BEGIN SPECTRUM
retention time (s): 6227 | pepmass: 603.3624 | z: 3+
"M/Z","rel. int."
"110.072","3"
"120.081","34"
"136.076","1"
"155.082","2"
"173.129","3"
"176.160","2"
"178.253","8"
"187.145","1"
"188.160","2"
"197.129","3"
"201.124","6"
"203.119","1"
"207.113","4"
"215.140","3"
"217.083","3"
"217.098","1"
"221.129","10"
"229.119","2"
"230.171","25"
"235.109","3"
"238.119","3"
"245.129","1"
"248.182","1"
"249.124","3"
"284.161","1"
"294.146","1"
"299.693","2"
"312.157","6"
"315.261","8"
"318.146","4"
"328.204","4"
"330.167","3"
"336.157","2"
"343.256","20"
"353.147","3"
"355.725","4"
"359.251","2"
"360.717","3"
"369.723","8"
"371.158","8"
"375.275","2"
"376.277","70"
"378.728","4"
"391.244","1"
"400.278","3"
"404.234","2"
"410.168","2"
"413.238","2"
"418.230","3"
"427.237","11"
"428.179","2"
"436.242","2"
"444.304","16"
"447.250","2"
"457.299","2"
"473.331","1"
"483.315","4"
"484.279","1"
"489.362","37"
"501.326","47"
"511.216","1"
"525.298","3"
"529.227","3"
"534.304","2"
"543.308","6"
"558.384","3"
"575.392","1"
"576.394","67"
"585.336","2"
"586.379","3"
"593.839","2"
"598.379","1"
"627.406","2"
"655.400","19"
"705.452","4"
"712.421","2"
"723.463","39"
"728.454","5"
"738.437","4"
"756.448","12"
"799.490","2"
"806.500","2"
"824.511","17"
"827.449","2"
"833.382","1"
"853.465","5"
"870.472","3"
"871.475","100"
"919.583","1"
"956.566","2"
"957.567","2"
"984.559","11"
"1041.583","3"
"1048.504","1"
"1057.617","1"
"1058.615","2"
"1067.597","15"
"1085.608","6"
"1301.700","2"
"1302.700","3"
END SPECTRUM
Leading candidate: (+229.16)-ITGPGTDLTFSIK(+229.16) - 99%
Theoretical neutral mass: 1807.0497 Da | Precursor error: +8.7 ppm | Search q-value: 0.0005 | Protein: Putative aminopeptidase (Dhaf_2391, B8FTI6) | Protein positions: 187-199 | Organism: Desulfitobacterium hafniense | Measured neutral mass: 1807.065 Da
Identified fragments: 120.081 is immonium F; 155.082 is int(GP); 173.129 is int(SI-CO); 187.145 is int(LT-CO); 197.129 is int(LT-H2O); 201.124 is int(SI); 207.113 is int(FS-CO); 215.140 is int(LT); 217.083 is int(TD); 217.098 is int(FS-H2O); 221.129 is int(TF-CO); 229.119 is int(DL); 230.171 is intact tag; 235.109 is int(FS); 249.124 is int(TF); 312.157 is int(TDL-H2O); 315.261 is a1; 318.146 is int(TFS-H2O); 330.167 is int(TDL); 336.157 is int(TFS); 343.256 is b1; 359.251 is y1-NH3; 371.158 is int(PGTD); 376.277 is y1; 444.304 is b2; 473.331 is a3; 483.315 is b3-H2O; 489.362 is y2; 501.326 is b3; 558.384 is y3-H2O; 576.394 is y3; 598.379 is b4; 627.406 is a5; 655.400 is b5; 705.452 is y4-H2O; 723.463 is y4; 728.454 is a6; 738.437 is b6-H2O; 756.448 is b6; 806.500 is y5-H2O; 824.511 is y5; 853.465 is b7-H2O; 871.475 is b7; 919.583 is y6-H2O; 956.566 is a8; 957.567 is a8 iso1; 984.559 is b8; 1057.617 is a9; 1058.615 is a9 iso1; 1067.597 is b9-H2O; 1085.608 is b9; 1301.700 is b11-H2O; 1302.700 is b11-H2O iso1

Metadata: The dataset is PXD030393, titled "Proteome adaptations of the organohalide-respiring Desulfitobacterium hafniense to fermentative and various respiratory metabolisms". This sample is of Desulfitobacterium hafniense DCB-2 origin. The sample: strain: DCB-2; material: cells; extract: OFF-Gel peptide fraction; fraction: 05. Peptides were produced with trypsin as the protease. MS/MS on Orbitrap Fusion Lumos, fragmentation by HCD.